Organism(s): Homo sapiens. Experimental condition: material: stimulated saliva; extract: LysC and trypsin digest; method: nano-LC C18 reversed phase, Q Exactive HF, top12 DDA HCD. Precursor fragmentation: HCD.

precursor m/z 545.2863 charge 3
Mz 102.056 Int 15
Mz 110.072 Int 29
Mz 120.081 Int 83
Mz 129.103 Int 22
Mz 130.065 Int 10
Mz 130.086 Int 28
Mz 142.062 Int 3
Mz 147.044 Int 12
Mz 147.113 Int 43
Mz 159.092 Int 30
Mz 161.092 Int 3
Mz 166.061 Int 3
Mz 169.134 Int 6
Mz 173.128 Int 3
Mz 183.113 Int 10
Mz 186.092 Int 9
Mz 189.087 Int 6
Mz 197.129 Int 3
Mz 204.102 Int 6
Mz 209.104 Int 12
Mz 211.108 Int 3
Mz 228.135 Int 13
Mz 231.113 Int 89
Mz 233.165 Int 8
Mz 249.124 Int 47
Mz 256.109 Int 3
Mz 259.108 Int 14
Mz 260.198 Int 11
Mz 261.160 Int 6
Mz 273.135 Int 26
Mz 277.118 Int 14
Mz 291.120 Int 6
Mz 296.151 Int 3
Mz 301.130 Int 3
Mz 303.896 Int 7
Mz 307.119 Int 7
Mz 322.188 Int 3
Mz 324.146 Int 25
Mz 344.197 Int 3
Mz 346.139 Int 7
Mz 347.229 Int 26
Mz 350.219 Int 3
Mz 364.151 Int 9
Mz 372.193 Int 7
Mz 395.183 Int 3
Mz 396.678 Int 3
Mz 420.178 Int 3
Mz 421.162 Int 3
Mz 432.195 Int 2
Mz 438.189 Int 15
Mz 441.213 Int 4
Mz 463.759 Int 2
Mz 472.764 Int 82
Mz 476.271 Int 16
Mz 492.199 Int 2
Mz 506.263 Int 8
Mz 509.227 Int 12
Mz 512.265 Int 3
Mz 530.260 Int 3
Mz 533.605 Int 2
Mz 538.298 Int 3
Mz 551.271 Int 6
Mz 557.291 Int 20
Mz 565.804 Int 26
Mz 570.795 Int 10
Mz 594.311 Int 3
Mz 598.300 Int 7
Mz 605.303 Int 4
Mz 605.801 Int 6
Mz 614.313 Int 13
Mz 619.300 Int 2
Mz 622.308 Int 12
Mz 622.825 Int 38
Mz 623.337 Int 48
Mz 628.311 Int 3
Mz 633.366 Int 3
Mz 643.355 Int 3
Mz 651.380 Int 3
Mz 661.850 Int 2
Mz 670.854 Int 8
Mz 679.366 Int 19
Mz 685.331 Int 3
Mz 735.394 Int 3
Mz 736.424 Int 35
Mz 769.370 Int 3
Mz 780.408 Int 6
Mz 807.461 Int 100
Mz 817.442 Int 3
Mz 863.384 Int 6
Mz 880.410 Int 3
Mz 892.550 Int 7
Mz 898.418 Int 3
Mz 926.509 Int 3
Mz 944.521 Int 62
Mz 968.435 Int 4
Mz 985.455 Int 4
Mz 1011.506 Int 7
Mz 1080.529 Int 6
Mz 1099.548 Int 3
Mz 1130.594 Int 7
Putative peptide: EFLNWHALFESIK
Certainty: almost certain, 99%
Not ruled out: none close
PTMs: none | From protein: Keratinocyte differentiation-associated protein (KRTDAP, P60985) | Neutral mass: 1632.837 Da | Residues the ladder does not order: E1-F2
Annotation: 147.113 (y1+ +K) | 260.198 (y2+ +I) | 347.229 (y3+ +S) | 476.271 (y4+ +E) | 623.337 (y5+ +F) | 736.424 (y6+ +L) | 807.461 (y7+ +A) | 944.521 (y8+ +H) | 472.764 (y8++) | 1130.594 (y9+ +W) | 565.804 (y9++) | 622.825 (y10++ +N) | 679.366 (y11++ +L) | 277.118 (b2+ +EF) | 898.418 (b7+) | 1011.506 (b8+ +L) | 129.103 (y1-H2O+) | 130.086 (y1-NH3+) | 926.509 (y8-H2O+) | 463.759 (y8-H2O++) | 557.291 (y9-NH3++) | 614.313 (y10-NH3++) | 670.854 (y11-NH3++) | 259.108 (b2-H2O+) | 372.193 (b3-H2O+) | 880.410 (b7-H2O+) | 102.056 (a1+) | 249.124 (a2+) | 209.104 (internal HA) | 228.135 (internal LN) | 233.165 (internal FL-CO) | 261.160 (internal FL) | 273.135 (internal NW-CO) | 296.151 (internal WH-CO) | 301.130 (internal NW) | 322.188 (internal HAL) | 324.146 (internal WH) | 346.139 (internal FES-H2O) | 364.151 (internal FES) | 395.183 (internal WHA) | 438.189 (internal NWH) | 509.227 (internal NWHA) | 551.271 (internal LNWH) | 110.072 (imm H) | 120.081 (imm F) | 159.092 (imm W)